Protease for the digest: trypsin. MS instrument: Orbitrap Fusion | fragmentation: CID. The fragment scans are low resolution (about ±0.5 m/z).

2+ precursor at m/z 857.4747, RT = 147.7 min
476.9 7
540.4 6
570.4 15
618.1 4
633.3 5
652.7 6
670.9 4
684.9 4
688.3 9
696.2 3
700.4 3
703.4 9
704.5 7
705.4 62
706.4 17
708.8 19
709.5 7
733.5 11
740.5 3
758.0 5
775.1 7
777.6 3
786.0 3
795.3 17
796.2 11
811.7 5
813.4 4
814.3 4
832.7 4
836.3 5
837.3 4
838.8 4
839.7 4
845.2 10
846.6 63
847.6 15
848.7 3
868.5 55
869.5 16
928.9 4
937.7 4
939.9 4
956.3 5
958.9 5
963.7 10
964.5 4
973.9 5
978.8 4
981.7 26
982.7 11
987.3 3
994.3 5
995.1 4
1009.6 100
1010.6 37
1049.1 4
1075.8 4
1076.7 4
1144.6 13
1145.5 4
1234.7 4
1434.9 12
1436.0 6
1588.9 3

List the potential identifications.
(tmt)-NLLYIYPQSLNF
Certainty: 0.99
Runners-up: none in contention

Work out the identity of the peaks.
mz,ion
705.4,y6
868.5,y7
1144.6,y9
570.4,b3
733.5,b4
846.6,b5
1009.6,b6
1234.7,b8
1434.9,b10
688.3,y6-NH3
981.7,y8 or a6
706.4,y6 isotope
847.6,b5 isotope
869.5,y7 isotope
1010.6,b6 isotope
1145.5,y9 isotope
1436.0,b10 isotope

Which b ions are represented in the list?
b3, b4, b5, b6, b8 and b10.

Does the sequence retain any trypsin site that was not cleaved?
The peptide contains none.

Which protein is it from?
Dedicator of cytokinesis protein 7 (DOCK7, Q96N67), residues 562 to 573.